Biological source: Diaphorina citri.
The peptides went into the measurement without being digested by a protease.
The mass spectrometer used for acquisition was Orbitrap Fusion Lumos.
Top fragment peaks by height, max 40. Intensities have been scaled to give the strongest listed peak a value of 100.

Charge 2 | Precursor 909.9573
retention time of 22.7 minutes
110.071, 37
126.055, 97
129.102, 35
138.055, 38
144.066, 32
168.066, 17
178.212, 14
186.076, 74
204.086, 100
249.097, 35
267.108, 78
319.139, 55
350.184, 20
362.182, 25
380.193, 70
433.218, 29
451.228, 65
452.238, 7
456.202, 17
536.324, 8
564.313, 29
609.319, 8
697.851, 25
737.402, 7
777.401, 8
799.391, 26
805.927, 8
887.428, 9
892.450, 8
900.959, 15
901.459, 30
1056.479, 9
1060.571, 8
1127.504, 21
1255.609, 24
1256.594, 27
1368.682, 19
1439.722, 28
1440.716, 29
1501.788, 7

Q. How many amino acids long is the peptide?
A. Number of residues: 16.

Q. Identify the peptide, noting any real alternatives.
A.
* EHLAIKAAAAHSYHHY | 0.99

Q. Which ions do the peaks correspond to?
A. 267.108 [b2], 380.193 [b3], 451.228 [b4], 319.139 [y2], 110.071 [imm H], 249.097 [b2-H2O], 901.459 [precursor-NH3^2], 433.218 [b4-H2O], 1440.716 [y13 M+1], 564.313 [b5], 1439.722 [y13], 362.182 [b3-H2O], 1255.609 [y11], 1127.504 [y10], 1368.682 [y12], 456.202 [y3], 900.959 [precursor-H2O^2], 1056.479 [y9]

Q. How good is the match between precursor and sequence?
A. The error is +2.1 ppm relative to the theoretical m/z of 909.9554.

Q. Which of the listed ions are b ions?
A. b2, b3, b4 and b5.

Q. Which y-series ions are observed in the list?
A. y2, y3, y9, y10, y11, y12 and y13.